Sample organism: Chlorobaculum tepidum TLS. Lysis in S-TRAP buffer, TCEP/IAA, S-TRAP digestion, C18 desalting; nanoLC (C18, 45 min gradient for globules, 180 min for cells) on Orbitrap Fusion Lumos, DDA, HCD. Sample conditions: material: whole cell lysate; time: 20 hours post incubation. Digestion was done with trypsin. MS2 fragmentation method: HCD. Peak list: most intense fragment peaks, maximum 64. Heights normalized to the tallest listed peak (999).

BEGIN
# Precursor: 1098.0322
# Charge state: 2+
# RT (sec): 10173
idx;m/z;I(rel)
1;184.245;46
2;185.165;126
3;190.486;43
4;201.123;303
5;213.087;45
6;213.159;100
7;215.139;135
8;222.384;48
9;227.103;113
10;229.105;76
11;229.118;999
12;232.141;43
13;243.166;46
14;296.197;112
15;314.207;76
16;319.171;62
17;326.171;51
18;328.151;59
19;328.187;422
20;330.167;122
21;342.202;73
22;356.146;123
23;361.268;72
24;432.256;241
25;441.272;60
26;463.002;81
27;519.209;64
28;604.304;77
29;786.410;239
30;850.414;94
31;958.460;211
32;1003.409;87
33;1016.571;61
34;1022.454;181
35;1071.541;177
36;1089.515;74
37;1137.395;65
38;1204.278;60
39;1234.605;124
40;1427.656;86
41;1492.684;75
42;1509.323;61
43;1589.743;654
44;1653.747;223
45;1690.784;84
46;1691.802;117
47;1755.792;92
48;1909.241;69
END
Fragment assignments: 232.141 y2 +GR, 319.171 y3 +S, 432.256 y4 +L, 604.304 y6 +GD, 850.414 y8 +VM[Oxidation], 1022.454 y10 +GD, 1427.656 y13 +EYL, 1653.747 y15 +PE, 229.118 b2 +VE, 328.187 b3 +V, 441.272 b4 +I, 786.410 y8-64, 958.460 y10-64, 1071.541 y11-64, 1234.605 y12-64, 1492.684 y14-64, 1589.743 y15-64, 1690.784 y16-64, 201.123 a2, 1089.515 precursor-17^2, 185.165 int(VI-28), 213.159 int(VI), 215.139 int(IT), 227.103 int(PE), 296.197 int(VIT-18), 314.207 int(VIT), 328.151 int(TPE), 342.202 int(EVI), 356.146 int(PEE), 519.209 int(PEEY), 1691.802 y16-64 13C
Likeliest peptide: VEVITPEEYLGDVM[Oxidation]GDLSGR
Probability correct: 99%
Other contenders: nothing close
Modifications: oxidation on M14
Mass error: +1.6 ppm
Matched intensity: 83%
Bonds covered: 11 of 19
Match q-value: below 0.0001
Species: Chlorobaculum tepidum